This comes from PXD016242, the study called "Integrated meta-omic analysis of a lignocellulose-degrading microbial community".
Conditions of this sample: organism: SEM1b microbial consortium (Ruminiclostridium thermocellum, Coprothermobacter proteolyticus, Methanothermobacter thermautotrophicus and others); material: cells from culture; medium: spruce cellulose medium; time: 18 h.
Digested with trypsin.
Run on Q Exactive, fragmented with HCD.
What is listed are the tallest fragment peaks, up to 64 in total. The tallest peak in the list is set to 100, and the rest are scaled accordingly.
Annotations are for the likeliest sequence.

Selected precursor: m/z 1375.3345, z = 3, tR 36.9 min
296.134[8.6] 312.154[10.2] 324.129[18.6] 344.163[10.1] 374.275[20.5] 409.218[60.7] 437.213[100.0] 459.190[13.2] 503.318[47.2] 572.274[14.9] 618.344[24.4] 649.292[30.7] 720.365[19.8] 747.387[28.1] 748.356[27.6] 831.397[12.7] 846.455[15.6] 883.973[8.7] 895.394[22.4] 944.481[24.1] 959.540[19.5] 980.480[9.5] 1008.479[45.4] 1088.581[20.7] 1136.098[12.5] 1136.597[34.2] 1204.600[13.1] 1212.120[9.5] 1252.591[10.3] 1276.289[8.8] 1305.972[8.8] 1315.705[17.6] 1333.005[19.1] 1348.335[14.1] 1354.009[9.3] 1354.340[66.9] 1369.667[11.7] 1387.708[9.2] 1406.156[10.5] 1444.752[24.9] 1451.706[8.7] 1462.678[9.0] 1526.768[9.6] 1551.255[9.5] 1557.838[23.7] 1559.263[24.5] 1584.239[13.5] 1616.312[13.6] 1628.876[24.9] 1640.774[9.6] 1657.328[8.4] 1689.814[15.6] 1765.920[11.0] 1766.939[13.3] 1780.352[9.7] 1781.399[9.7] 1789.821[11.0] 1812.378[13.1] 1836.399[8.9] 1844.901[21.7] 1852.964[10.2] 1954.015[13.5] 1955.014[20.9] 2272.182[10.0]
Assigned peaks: 374.275 -> y3, 503.318 -> y4, 618.344 -> y5, 747.387 -> y6, 846.455 -> y7, 959.540 -> y8, 1088.581 -> y9, 1315.705 -> y11, 1444.752 -> y12, 1557.838 -> y13, 1628.876 -> y14, 1765.920 -> y15, 1852.964 -> y16, 1954.015 -> y17, 1136.098 -> y20^2, 437.213 -> b4, 649.292 -> b6, 748.356 -> b7, 895.394 -> b8, 1008.479 -> b9, 1204.600 -> b11, 1451.706 -> y25-H2O^2, 831.397 -> b8-CH4SO, 944.481 -> b9-CH4SO, 1789.821 -> b16-CH4SO, 409.218 -> a4, 720.365 -> a7, 980.480 -> a9, 1354.009 -> prec-CH4SO^3, 1369.667 -> prec-NH3^3, 296.134 -> internal-SHA, 312.154 -> internal-PDV, 324.129 -> internal-GEH, 344.163 -> internal-PVM[Oxidation], 459.190 -> internal-PDVM[Oxidation], 572.274 -> internal-PDVM[Oxidation]L, 1955.014 -> y17+i
Top hit: IGEHPDVM[Oxidation]LPVM[Oxidation]VC[Carbamidomethyl]QDGFITSHAIENIELVEDEKVK (prob. 99%)
Mods: oxidation on M8, oxidation on M12 and carbamidomethylation on C14; Theoretical neutral mass: 4122.9952 Da; Matched intensity: 67%; Bonds covered: 21 of 35; Taxon: Acetivibrio thermocellus; Residues the ladder does not order: I1-H4, P5-D6, P10-V11, M12-D16, G17-I19, N26-I27, K34-K36